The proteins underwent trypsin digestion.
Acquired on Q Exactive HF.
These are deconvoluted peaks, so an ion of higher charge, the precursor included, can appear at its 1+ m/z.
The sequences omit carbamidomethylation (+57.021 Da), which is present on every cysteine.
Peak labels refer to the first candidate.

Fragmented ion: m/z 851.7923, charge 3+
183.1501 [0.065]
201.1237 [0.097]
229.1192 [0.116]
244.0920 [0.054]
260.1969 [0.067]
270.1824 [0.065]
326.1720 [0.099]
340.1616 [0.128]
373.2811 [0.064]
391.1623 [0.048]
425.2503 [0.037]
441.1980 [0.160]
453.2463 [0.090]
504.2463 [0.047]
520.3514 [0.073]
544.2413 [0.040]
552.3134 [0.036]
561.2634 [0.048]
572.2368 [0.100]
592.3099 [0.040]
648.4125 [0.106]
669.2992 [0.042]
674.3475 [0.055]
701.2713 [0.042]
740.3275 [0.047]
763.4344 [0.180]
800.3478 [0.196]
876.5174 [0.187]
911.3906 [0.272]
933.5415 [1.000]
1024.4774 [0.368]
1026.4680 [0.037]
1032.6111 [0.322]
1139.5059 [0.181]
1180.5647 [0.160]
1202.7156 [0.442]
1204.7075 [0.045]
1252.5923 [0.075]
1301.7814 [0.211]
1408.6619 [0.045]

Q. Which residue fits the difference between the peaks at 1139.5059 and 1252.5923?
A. Gap 113.0864: leucine or isoleucine (L/I), residue mass 113.0841.

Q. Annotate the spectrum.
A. 201.1237 -> a2+ | 229.1192 -> b2+ | 244.0920 -> internal DQ | 260.1969 -> y2+ | 270.1824 -> internal IVG | 326.1720 -> b3+ | 340.1616 -> internal PAGN | 373.2811 -> y3+ | 391.1623 -> internal DQF | 441.1980 -> internal PIDD | 453.2463 -> internal PAGNI | 504.2463 -> internal IDQF | 520.3514 -> y4+ | 552.3134 -> internal PAGNIV | 572.2368 -> internal PIDDM | 648.4125 -> y5+ | 763.4344 -> y6+ | 800.3478 -> b7+ | 876.5174 -> y7+ | 933.5415 -> y8+ | 1032.6111 -> y9+ | 1139.5059 -> b11+ | 1202.7156 -> y11+ | 1252.5923 -> b12+ | 1301.7814 -> y12+ | 1408.6619 -> b14+

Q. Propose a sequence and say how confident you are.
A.
1. VEPIDDMPAGNIVGLVGIDQFLLK (0.99)

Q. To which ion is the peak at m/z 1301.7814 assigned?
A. m/z 1301.7814 is labelled y12+, which refers to the last 12 residues (VGLVGIDQFLLK), charge 1+.